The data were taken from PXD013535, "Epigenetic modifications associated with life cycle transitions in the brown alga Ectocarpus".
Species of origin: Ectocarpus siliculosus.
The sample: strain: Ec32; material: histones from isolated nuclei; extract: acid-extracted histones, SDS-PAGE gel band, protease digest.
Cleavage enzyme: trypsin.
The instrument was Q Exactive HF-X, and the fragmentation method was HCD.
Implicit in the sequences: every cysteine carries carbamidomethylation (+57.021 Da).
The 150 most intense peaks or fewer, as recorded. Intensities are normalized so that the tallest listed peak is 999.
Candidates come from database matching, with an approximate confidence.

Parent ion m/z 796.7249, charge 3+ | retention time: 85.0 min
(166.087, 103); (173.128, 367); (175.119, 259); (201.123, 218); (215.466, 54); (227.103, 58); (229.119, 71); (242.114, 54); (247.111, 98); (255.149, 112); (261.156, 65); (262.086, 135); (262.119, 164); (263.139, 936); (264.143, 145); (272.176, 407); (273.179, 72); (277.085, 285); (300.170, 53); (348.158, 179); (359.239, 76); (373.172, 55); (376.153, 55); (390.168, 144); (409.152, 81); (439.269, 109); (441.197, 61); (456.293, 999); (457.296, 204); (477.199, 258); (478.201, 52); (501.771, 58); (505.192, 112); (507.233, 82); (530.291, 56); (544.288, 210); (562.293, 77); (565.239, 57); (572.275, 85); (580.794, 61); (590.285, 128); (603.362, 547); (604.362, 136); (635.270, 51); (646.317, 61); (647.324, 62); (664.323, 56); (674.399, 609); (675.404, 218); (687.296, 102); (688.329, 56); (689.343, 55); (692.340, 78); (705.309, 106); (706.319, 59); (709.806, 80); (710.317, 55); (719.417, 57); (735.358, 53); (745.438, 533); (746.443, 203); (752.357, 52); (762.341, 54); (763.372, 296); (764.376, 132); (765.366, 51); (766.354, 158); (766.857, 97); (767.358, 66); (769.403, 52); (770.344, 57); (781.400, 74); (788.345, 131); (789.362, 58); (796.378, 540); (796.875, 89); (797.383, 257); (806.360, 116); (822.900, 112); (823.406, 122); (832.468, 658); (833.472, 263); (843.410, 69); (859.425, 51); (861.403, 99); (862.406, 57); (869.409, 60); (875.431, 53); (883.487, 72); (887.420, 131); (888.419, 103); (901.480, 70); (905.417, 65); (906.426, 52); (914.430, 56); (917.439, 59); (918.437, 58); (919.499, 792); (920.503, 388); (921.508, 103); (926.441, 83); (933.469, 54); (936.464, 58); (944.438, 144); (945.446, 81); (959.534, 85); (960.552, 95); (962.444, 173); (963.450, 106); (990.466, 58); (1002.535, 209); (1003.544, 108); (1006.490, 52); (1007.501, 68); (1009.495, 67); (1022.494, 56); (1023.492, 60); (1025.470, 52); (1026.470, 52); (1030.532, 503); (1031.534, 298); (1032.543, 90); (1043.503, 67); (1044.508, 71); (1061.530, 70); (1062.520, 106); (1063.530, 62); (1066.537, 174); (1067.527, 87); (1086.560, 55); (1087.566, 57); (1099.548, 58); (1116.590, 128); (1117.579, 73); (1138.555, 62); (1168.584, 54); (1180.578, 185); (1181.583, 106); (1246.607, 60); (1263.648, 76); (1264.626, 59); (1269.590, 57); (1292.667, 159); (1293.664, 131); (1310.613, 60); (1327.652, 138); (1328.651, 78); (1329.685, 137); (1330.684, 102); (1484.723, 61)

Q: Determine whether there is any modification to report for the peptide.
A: Yes, report oxidation on M3 and oxidation on M13.

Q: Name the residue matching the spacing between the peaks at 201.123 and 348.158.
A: The match is methionine (M) with oxidation: gap 147.035, residue mass 147.035.

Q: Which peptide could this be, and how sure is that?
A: TVM[+15.9949]EIDTVGVFNM[+15.9949]SSAAFPALR 99%

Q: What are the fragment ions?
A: 173.13 (a2), 175.12 (y1), 201.12 (b2), 229.12 (internal ID), 247.11 (internal VM[+15.9949]), 262.09 (internal NM[+15.9949]), 262.12 (internal FN), 277.09 (internal M[+15.9949]E), 348.16 (b3), 359.24 (y3), 373.17 (internal DTVG), 376.15 (internal VM[+15.9949]E), 390.17 (internal M[+15.9949]EI), 409.15 (internal FNM[+15.9949]), 439.27 (y4-NH3), 456.29 (y4), 457.30 (y4 M+1), 477.20 (b4), 478.20 (b4 M+1), 562.29 (a5), 572.28 (b5-H2O), 590.29 (b5), 603.36 (y5), 604.36 (y5 M+1), 664.32 (y12++), 674.40 (y6), 675.40 (y6 M+1), 687.30 (b6-H2O), 705.31 (b6), 745.44 (y7), 746.44 (y7 M+1), 788.35 (b7-H2O), 806.36 (b7), 832.47 (y8), 833.47 (y8 M+1), 887.42 (b8-H2O), 888.42 (b8-H2O M+1), 901.48 (y9-H2O), 905.42 (b8), 906.43 (b8 M+1), 919.50 (y9), 920.50 (y9 M+1), 921.51 (y9 M+2), 944.44 (b9-H2O), 945.45 (b9-H2O M+1), 962.44 (b9), 963.45 (b9 M+1), 1002.54 (y10-CH4SO), 1003.54 (y10-CH4SO M+1), 1043.50 (b10-H2O), 1044.51 (b10-H2O M+1), 1061.53 (b10), 1066.54 (y10), 1180.58 (y11), 1181.58 (y11 M+1), 1263.65 (y12-CH4SO), 1310.61 (y12-NH3), 1327.65 (y12), 1328.65 (y12 M+1)